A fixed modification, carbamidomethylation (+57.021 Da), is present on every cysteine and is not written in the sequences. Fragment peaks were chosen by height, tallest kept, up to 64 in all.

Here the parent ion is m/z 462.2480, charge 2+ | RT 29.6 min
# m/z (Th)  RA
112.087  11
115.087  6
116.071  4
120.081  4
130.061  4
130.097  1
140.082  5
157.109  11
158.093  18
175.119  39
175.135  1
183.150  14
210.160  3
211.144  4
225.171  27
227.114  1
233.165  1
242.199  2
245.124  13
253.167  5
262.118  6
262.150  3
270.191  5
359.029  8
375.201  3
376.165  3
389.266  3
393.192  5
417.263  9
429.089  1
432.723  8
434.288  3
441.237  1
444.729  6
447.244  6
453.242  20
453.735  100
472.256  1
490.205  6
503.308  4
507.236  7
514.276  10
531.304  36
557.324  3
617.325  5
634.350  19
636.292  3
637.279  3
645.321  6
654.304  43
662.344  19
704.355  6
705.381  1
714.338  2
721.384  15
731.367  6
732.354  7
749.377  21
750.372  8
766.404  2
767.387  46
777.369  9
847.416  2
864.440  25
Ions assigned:
y1 175.12
y2 262.15
y3 393.19
y4 507.24
y5 654.30
y6 767.39
b2 270.19
b3 417.26
b4 531.30
b5 662.34
b6 749.38
y1-H2O 157.11
y1-NH3 158.09
y2-NH3 245.12
y3-NH3 376.17
y4-NH3 490.21
y5-H2O 636.29
y5-NH3 637.28
b2-NH3 253.17
b4-NH3 514.28
b5-NH3 645.32
b6-H2O 731.37
b6-NH3 732.35
a2 242.20
a3 389.27
a4 503.31
a5 634.35
a6 721.38
prec-H2O++ 453.24
prec-NH3++ 453.74
int(FN) 262.12
int(IFN) 375.20
Imm-R-NH3 112.09
Imm-F 120.08
Peptide candidates:
1) RIFNMSR [very high, 99%]
Formula: C39H66N14O10S | Theoretical neutral mass: 922.4807 Da | Matched intensity: 75% | Source protein: Heparan sulfate glucosamine 3-O-sulfotransferase 2 (HS3ST2, Q9Y278) | Protein's organism: Homo sapiens | Neutral mass: 922.481 Da

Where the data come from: Organism of origin: Homo sapiens. Digestion: trypsin. The fragmentation method was HCD.